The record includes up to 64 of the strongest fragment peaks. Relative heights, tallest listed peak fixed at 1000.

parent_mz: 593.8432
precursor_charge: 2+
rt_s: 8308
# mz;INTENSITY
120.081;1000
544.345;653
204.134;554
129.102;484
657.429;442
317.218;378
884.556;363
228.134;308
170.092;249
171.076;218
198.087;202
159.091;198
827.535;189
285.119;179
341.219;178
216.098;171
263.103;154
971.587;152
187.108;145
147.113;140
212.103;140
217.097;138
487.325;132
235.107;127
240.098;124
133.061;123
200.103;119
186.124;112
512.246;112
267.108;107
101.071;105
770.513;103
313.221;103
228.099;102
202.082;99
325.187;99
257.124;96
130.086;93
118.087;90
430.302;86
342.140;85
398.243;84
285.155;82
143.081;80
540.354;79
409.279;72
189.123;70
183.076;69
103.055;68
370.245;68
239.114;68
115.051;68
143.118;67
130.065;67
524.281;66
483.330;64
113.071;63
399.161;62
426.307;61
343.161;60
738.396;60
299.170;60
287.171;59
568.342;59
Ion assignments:
mz,ion
147.113,y1
204.134,y2
317.218,y3
430.302,y4
487.325,y5
544.345,y6
657.429,y7
770.513,y8
827.535,y9
884.556,y10
971.587,y11
115.051,b2
216.098,b3
129.102,y1-H2O
130.086,y1-NH3
186.124,y2-H2O
187.108,y2-NH3
198.087,b3-H2O
285.119,b4-H2O
342.140,b5-H2O
399.161,b6-H2O
512.246,b7-H2O
202.082,int. SGG
228.134,int. GGL
341.219,int. GGLL
Best candidate: GGTSGGLLGGLLGK
Posterior probability: 0.99
Molecular formula: C51H91N15O17
Mass error: +0.1 ppm
Intensity explained: 54%
Bond coverage: 12 of 13
Species: Homo sapiens
Measured neutral mass: 1185.672 Da
Stretches of unproven order: none

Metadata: Source organism: Homo sapiens. Recorded for this sample: material: peripheral blood mononuclear cells; treatment: inflammatory stimulation plus dexamethasone; extract: cytoplasmic proteins. Which fragmentation method? HCD.